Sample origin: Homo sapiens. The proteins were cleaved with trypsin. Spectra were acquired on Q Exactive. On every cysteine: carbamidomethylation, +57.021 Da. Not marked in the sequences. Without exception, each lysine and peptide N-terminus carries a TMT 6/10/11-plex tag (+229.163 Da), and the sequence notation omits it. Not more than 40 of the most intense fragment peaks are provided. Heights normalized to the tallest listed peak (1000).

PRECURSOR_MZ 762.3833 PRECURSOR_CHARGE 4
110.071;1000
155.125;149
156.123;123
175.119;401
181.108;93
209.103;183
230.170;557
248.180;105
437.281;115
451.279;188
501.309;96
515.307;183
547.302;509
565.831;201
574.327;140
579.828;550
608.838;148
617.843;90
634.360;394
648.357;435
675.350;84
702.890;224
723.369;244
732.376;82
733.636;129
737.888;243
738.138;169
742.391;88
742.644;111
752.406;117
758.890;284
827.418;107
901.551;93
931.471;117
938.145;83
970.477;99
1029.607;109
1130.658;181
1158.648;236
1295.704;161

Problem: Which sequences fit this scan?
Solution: AKNEQEHHAGGDS[Phospho]QKDIMQR
Reliability: 99%
Alternative assignments: none found

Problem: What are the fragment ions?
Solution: 110.071 [H immonium]; 175.119 [y1]; 181.108 [internal HA-CO]; 209.103 [internal HA]; 230.170 [intact tag]; 451.279 [b4(2+)]; 515.307 [b5(2+)]; 547.302 [y4]; 574.327 [y7(2+)]; 579.828 [b6(2+)]; 608.838 [y8-H3PO4(2+)]; 648.357 [b7(2+)]; 723.369 [y11-H3PO4(2+)]; 737.888 [parent-H3PO4(4+)]; 738.138 [parent-H3PO4(4+) M+1]; 752.406 [b9(2+)]; 758.890 [y12-H3PO4(2+)]; 827.418 [y13-H3PO4(2+)]; 901.551 [b4]; 1029.607 [b5]; 1130.658 [a6]; 1158.648 [b6]; 1295.704 [b7]

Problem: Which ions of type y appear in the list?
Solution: y1, y4 and y7.

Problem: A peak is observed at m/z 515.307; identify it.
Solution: Assignment for m/z 515.307: b5(2+), i.e. the first 5 residues (AKNEQ), charge 2+.

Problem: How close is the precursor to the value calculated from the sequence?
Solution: Computed m/z 762.3838, giving -0.6 ppm error.